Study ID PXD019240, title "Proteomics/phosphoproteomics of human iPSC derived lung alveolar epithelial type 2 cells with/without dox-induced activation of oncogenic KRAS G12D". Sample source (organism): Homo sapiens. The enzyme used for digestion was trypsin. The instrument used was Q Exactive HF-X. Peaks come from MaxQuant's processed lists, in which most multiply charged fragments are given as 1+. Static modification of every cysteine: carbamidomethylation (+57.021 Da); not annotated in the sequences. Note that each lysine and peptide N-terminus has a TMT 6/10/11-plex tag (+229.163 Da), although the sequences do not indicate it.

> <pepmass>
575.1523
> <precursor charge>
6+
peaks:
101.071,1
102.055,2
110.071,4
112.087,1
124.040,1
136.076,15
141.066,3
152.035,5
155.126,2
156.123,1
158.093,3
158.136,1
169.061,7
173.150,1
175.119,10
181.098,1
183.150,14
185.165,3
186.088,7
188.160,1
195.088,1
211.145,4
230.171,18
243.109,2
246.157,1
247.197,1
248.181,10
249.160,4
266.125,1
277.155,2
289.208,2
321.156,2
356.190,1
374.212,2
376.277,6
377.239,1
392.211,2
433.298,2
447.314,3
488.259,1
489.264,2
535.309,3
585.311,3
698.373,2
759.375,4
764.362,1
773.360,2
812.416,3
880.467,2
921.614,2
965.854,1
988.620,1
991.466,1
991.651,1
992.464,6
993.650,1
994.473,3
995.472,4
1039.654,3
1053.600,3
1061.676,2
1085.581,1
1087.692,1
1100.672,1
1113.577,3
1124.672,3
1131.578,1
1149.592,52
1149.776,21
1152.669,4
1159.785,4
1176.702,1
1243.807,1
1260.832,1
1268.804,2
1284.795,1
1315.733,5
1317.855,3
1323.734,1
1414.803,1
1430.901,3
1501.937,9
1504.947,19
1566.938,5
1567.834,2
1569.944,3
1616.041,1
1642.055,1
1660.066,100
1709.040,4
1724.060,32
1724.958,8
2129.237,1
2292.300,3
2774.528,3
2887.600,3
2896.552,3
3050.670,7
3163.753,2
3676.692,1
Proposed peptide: GQPIYIQFSNHKELKTDSSPNQAR
Assignment confidence: probable
Runners-up: -
Modified residues: only the fixed ones
Calculated mass: 3444.8722 Da
Precursor mass error: -0.6 ppm
Share of listed intensity explained: 13%
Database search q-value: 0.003
Protein's organism: Homo sapiens
Annotation: 101.071: Imm-Q, 102.055: Imm-E, 110.071: Imm-H, 112.087: Imm-R-NH3, 136.076: Imm-Y, 158.093: y1-NH3, 175.119: y1, 230.171: cleaved tag, 246.157: y2, 374.212: y3, 488.259: y4, 585.311: y5, 759.375: y7, 2774.528: b18